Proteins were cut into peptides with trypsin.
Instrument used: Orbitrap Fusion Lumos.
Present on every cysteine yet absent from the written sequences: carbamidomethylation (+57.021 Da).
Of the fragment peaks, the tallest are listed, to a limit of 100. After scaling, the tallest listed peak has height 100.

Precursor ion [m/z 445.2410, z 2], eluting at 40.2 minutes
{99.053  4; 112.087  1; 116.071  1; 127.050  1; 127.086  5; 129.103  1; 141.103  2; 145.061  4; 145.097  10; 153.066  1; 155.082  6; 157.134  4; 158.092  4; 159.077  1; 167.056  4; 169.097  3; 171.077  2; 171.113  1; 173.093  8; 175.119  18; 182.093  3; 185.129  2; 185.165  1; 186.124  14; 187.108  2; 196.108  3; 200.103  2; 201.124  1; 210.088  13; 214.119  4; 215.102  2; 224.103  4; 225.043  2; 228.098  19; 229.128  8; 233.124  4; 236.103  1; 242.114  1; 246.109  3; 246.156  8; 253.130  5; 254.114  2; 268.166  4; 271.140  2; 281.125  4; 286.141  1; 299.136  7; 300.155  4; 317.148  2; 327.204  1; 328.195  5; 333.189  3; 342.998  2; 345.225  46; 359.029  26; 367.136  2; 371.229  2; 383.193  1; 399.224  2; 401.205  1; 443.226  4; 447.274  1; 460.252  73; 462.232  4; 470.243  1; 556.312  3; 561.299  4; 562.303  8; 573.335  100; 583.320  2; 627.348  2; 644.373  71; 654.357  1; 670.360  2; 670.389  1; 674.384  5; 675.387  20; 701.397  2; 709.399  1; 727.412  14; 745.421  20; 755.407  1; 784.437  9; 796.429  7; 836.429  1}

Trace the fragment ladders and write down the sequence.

Since the precursor at m/z 445.2410 has charge 2+, its neutral mass is 888.467 Da.

y fragments, read from the C-terminus, starting with one water and one proton (19.018):
y1 175.119: +156.101 = R
y2 246.156: +71.037 = A
y3 345.225: +99.069 = V
y4 460.252: +115.027 = D
y5 573.335: +113.083 = L/I
y6 644.373: +71.038 = A
y7 745.421: +101.048 = T
Step from the last y ion to MH+: 144.05 = maybe G + S; order not shown

b fragments, read from the N-terminus, starting with one proton (1.007):
b2 145.061: +144.054 = maybe G + S; order not shown
b3 246.109: +101.048 = T
b4 317.148: +71.039 = A

These singly charged ions give only part of the sequence: <gap 144.054>TALDVAR. Mass does not tell L from I, so L stands for either.

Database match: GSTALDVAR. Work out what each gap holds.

GS weighs 144.053, for the gap of 144.054.
Whole peptide: calculated 888.466 Da, measured 888.467.

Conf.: 99%
Fragment matches: {"112.087": "immonium R-NH3", "127.050": "b2-H2O", "145.061": "b2", "145.097": "int. TA-CO", "155.082": "int. TA-H2O", "157.134": "int. AL-CO", "158.092": "y1-NH3", "171.113": "int. VA", "173.093": "int. TA", "175.119": "y1", "185.129": "int. AL", "187.108": "int. DV-CO", "215.102": "int. DV", "228.098": "b3-H2O", "229.128": "y2-NH3", "246.109": "b3", "246.156": "y2", "286.141": "int. DVA", "299.136": "b4-H2O", "300.155": "int. ALD", "317.148": "b4", "328.195": "y3-NH3", "345.225": "y3", "399.224": "int. ALDV", "401.205": "int. TALD", "443.226": "y4-NH3", "460.252": "y4", "556.312": "y5-NH3", "573.335": "y5", "627.348": "y6-NH3", "644.373": "y6", "727.412": "y7-H2O", "745.421": "y7"}
Likely interfering peptide: NVLVESAR, 2+, precursor 444.25. Ions: b2 214.119, b3 327.204, y3 333.189, y4 462.232, y5 561.299, y6 674.384